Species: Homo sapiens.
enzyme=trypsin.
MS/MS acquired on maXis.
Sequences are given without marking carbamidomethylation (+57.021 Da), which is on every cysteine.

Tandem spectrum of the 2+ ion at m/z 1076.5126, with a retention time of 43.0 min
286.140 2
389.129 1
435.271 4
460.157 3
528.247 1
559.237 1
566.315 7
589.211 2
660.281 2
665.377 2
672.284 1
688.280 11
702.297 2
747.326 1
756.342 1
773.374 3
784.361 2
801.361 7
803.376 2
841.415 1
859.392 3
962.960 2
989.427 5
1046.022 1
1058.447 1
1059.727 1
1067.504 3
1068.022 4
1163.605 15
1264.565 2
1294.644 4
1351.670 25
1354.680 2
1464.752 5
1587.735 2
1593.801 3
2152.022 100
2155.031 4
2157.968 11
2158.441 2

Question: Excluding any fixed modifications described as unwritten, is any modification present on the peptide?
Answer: Modifications to report: none.

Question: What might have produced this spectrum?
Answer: VEGSDAEIGMSPWQVMLFR (99%)

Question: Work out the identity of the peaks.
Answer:
286.140,b3
389.129,internal EGSD
435.271,y3
559.237,b6
566.315,y4
660.281,a7
665.377,y5
688.280,b7
773.374,a8
801.361,b8
989.427,b10
1058.447,b11-H2O
1067.504,parent-H2O 2+
1163.605,y9
1294.644,y10
1351.670,y11
1464.752,y12
1593.801,y13
2152.022,parent

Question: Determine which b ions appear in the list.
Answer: b3, b6, b7, b8 and b10.

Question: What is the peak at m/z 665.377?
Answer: What appears at m/z 665.377 is y5, namely the last 5 residues (VMLFR), charge 1+.

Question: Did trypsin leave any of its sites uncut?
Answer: Zero missed sites.

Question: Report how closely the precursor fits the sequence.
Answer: The computed m/z is 1076.5137; the error is therefore -1.0 ppm.